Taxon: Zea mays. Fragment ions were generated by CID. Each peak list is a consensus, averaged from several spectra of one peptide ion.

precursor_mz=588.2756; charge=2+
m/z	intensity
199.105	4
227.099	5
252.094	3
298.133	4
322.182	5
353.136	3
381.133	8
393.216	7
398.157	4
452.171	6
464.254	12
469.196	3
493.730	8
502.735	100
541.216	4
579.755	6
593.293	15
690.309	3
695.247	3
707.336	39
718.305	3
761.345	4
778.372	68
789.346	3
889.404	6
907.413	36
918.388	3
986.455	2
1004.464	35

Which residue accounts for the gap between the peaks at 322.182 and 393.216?
They sit 71.034 apart, and that matches alanine (A) (residue mass 71.037).

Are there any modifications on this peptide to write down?
No modifications to list.

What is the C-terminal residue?
Residue: arginine (R).

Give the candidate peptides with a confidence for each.
GNPEANEAAFR (firm)

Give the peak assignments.
199.105  int(PE-CO)
227.099  int(PE)
252.094  b3-NH3
298.133  int(PEA)
322.182  y2
381.133  b4-NH3
393.216  y3
398.157  b4
452.171  b5-NH3
464.254  y4
469.196  b5
493.730  y9-H2O++
502.735  y9++
541.216  int(PEANE)
579.755  precursor-NH3++
593.293  y5
690.309  y6-NH3
695.247  b7-NH3
707.336  y6
761.345  y7-NH3
778.372  y7
889.404  y8-H2O
907.413  y8
986.455  y9-H2O
1004.464  y9

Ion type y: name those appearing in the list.
y2, y3, y4, y5, y6, y7, y8 and y9.